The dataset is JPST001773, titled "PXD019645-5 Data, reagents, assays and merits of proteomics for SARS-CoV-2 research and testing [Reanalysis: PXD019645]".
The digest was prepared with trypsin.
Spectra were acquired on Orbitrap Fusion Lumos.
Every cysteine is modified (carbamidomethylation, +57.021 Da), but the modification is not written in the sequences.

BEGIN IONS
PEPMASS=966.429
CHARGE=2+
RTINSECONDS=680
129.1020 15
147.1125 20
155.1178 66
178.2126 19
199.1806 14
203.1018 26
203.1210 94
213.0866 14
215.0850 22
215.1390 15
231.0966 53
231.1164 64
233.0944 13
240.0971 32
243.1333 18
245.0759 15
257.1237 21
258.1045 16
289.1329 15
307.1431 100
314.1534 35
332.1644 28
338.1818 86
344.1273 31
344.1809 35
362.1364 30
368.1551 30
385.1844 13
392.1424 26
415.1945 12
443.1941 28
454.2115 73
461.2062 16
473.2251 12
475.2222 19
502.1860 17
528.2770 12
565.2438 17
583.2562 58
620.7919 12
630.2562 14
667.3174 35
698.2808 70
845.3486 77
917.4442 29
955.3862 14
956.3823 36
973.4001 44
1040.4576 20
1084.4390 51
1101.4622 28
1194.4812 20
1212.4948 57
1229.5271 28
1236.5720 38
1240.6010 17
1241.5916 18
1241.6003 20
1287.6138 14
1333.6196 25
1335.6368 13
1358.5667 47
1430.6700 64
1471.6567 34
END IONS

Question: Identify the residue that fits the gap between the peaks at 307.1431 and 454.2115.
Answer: A gap of 147.0684 fits phenylalanine (F), residue mass 147.0684.

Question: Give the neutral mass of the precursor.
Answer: Evaluating 2 × (m/z − 1.00728) gives 1930.843 Da.

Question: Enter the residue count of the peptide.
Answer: Peptide length = 15 residues.

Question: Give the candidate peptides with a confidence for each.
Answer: VMTELEQQQFDEFCK
Reliability: 0.99

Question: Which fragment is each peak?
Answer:
ion	m/z
y2	307.1431
a2	203.1210
y6	845.3486
y3	454.2115
y5	698.2808
b2	231.1164
y4	583.2562
y9-NH3	1212.4948
TE internal	231.0966
y8-NH3	1084.4390
y10	1358.5667
y7	973.4001
y7-NH3	956.3823
b3-H2O	314.1534
TEL internal	344.1809
y11	1471.6567
MTE-H2O internal	344.1273
MTE internal	362.1364
b4-H2O	443.1941
y9	1229.5271
y8	1101.4622
b3	332.1644
TE-CO internal	203.1018
FDE internal	392.1424
MT-H2O internal	215.0850
QQ internal	257.1237
y1	147.1125
MTEL internal	475.2222
EL internal	243.1333
y4-H2O	565.2438
b4	461.2062
EL-CO internal	215.1390
DE internal	245.0759
y1-H2O	129.1020
y2-H2O	289.1329
y7-H2O	955.3862
TE-H2O internal	213.0866
MT internal	233.0944
QQQ internal	385.1844
TELE internal	473.2251

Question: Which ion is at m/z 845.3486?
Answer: mz=845.3486; ion=y6; description=the last 6 residues (FDEFCK), charge 1+

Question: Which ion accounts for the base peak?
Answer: m/z 307.1431 is y2: the last 2 residues (CK), charge 1+.

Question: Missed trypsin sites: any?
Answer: It has none.